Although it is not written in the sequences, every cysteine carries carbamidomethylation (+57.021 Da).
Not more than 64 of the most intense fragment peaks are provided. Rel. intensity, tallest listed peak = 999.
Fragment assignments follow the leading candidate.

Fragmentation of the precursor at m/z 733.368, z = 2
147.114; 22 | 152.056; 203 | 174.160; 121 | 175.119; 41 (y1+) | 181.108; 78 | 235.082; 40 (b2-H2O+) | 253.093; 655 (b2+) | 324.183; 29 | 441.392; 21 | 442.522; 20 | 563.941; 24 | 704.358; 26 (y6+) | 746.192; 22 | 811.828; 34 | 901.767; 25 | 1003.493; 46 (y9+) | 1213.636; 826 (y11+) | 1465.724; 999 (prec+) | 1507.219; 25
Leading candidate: HDPIEAVSEIAER, probability 90%
Chemical formula: C62H100N18O23
Intensity explained: 81%
Protein match: TOG domain-containing protein (gcn-1, B3CJ34)
Location: 1108-1120

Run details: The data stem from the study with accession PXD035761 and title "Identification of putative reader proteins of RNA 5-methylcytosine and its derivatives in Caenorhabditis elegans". The sample was sourced from Caenorhabditis elegans. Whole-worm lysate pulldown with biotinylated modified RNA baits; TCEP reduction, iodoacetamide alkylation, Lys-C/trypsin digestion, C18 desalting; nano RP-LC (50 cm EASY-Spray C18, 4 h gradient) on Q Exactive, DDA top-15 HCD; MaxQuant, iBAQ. enzyme=trypsin. The instrument was Q Exactive. Peaks come from MaxQuant's processed lists, in which most multiply charged fragments are given as 1+.